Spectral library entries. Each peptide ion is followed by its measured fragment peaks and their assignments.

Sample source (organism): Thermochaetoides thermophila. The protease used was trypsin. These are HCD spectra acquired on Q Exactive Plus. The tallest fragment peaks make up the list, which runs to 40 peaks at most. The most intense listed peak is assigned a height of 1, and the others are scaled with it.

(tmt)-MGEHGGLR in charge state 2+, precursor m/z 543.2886
(110.071,0.360) "imm. H"
(173.467,0.300)
(175.118,0.582) "y1"
(230.169,1.000) "intact tag"
(248.180,0.304)
(342.669,0.150) "b4^2"
(367.228,0.474)
(371.181,0.153) "b5^2"
(376.274,0.255)
(399.690,0.506) "b6^2"
(456.232,0.150) "b7^2"
(458.280,0.210)
(480.312,0.256)
(507.611,0.198)
(513.272,0.195)
(514.317,0.304)
(534.283,0.224) "precursor-H2O^2"
(534.776,0.433) "precursor-NH3^2"
(539.304,0.372) "y5"
(547.273,0.379) "b3"
(605.344,0.500)
(684.333,0.155) "b4"
(709.380,0.257)
(718.427,0.525)
(725.367,0.299) "y7"
(798.373,0.221) "b6"
(813.465,0.220)
(855.489,0.247)
(856.406,0.255)
(883.463,0.166)
(911.443,0.154)
(926.524,0.150)
(927.427,0.254)
(927.535,0.402)
(928.436,0.788)
(928.526,0.204)
(929.533,0.369)
(930.535,0.560)
(931.448,0.731)
(931.555,0.179)
Reliability: 0.99

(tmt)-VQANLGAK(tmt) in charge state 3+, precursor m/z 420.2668
(110.071,0.207)
(115.021,0.060)
(120.080,0.043)
(160.042,0.041)
(183.112,0.053)
(186.087,0.050) "internal AN"
(215.154,0.068)
(226.089,0.046)
(229.152,0.108)
(230.169,0.309) "intact tag"
(248.180,0.134)
(254.149,0.068)
(299.181,0.055)
(301.243,0.072) "a1"
(329.238,0.295) "b1"
(331.218,0.070)
(346.264,0.110)
(376.274,0.703) "y1"
(403.244,0.063)
(403.745,0.063)
(429.302,0.043) "a2"
(440.270,0.052) "b2-NH3"
(444.301,0.107)
(447.312,0.465) "y2"
(457.296,0.730) "b2"
(461.327,0.115)
(494.315,0.084)
(494.816,0.110)
(500.338,0.097) "a3"
(504.333,1.000) "y3"
(508.311,0.049)
(508.813,0.052)
(511.307,0.095) "b3-NH3"
(523.343,0.112)
(528.333,0.482) "b3"
(614.381,0.146) "a4"
(617.417,0.111) "y4"
(642.376,0.844) "b4"
(664.389,0.151)
(795.456,0.080) "b6-NH3"
Reliability: 0.99

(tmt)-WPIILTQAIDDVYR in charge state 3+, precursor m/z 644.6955
(120.080,0.175)
(136.075,0.092) "imm. Y"
(173.467,0.382)
(175.118,0.122) "y1"
(197.128,0.081)
(230.112,0.106) "internal TQ"
(230.169,0.085) "intact tag"
(243.157,0.110)
(299.698,0.078)
(321.154,0.076) "y2-NH3"
(376.275,0.165)
(389.221,0.101)
(395.203,0.094)
(416.248,0.227) "b1"
(419.931,0.076)
(428.269,0.077)
(437.249,0.204) "y3"
(447.311,0.088)
(465.627,0.135)
(473.964,0.094)
(474.298,0.160)
(479.639,0.085)
(502.315,0.177)
(552.277,0.202) "y4"
(616.348,0.160)
(626.385,0.811) "b3"
(667.304,0.302) "y5"
(711.474,0.080) "a4"
(739.469,1.000) "b4"
(744.330,0.082)
(780.387,0.455) "y6"
(851.424,0.564) "y7"
(852.551,0.300) "b5"
(935.589,0.089) "b6-H2O"
(949.420,0.091)
(953.600,0.088) "b6"
(962.455,0.163) "y8-NH3"
(979.485,0.223) "y8"
(1080.526,0.278) "y9"
(1193.613,0.082) "y10"
Reliability: 0.99